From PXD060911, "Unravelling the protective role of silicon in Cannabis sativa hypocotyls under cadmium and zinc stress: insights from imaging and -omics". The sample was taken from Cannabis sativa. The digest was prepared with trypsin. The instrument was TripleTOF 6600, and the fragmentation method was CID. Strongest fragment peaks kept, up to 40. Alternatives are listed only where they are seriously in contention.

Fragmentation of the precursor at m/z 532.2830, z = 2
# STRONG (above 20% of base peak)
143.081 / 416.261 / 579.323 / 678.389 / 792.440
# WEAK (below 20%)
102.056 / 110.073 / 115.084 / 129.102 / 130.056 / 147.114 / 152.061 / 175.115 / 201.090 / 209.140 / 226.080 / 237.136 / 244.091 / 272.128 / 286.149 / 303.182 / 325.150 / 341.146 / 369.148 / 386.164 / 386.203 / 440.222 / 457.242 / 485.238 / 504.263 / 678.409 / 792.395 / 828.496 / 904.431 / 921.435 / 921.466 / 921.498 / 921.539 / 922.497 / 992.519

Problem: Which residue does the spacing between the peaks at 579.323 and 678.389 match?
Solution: The match is valine (V): gap 99.066, residue mass 99.068.

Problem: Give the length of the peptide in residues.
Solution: The peptide has 9 residues.

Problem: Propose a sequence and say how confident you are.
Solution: AAENVYIQR [secure]

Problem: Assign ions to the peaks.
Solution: imm. E 102.06; b2 143.08; internal EN-H2O 226.08; internal EN 244.09; b3 272.13; y2-NH3 286.15; y2 303.18; b4-NH3 369.15; b4 386.16; y3 416.26; a5 457.24; b5 485.24; y4 579.32; y5 678.39; y6 792.44; y7 921.47; y8 992.52